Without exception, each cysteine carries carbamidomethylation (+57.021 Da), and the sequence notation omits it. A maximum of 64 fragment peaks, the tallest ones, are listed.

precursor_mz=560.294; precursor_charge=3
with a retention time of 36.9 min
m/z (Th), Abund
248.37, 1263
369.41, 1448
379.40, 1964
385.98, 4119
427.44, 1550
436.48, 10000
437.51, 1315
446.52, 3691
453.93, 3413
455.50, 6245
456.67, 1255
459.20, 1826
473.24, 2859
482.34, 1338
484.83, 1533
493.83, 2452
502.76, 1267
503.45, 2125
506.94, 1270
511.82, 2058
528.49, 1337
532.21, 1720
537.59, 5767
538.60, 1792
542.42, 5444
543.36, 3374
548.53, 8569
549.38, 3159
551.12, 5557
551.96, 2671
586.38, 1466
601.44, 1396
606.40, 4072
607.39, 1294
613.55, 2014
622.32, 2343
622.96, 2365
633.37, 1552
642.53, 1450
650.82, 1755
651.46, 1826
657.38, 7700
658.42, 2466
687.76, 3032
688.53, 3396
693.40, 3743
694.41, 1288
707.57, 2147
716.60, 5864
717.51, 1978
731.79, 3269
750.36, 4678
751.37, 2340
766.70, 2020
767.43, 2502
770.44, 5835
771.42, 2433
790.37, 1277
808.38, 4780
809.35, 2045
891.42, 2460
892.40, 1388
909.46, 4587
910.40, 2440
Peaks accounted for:
549.38  y5
606.40  y6
693.40  y7
808.38  y8
909.46  y9
455.50  y9(2+)
511.82  y10(2+)
473.24  b5
586.38  b6
657.38  b7
770.44  b8
385.98  b8(2+)
436.48  b9(2+)
493.83  b10(2+)
537.59  b11(2+)
622.32  b13(2+)
650.82  b14(2+)
716.60  b15(2+)
427.44  b9-H2O(2+)
484.83  b10-H2O(2+)
528.49  b11-H2O(2+)
707.57  b15-H2O(2+)
607.39  y6 iso1
658.42  b7 iso1
694.41  y7 iso1
771.42  b8 iso1
809.35  y8 iso1
910.40  y9 iso1
Candidate sequences: {"KADGTLAITDSGIGMTK": "secure"}
Chemical formula: C70H123N19O26S | Calculated mass: 1677.8607 Da | Share of listed intensity explained: 52% | Bonds covered: 11 of 16 | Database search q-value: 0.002 | Taxon: Chlamydomonas reinhardtii

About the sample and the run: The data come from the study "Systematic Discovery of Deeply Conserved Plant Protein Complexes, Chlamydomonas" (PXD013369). Material from Chlamydomonas reinhardtii was analysed. Recorded for this sample: run type: fraction series; material: whole cells; fraction: 50. The enzyme used for digestion was trypsin. Fragmentation type: CID. Fragment tolerance: 0.5 m/z.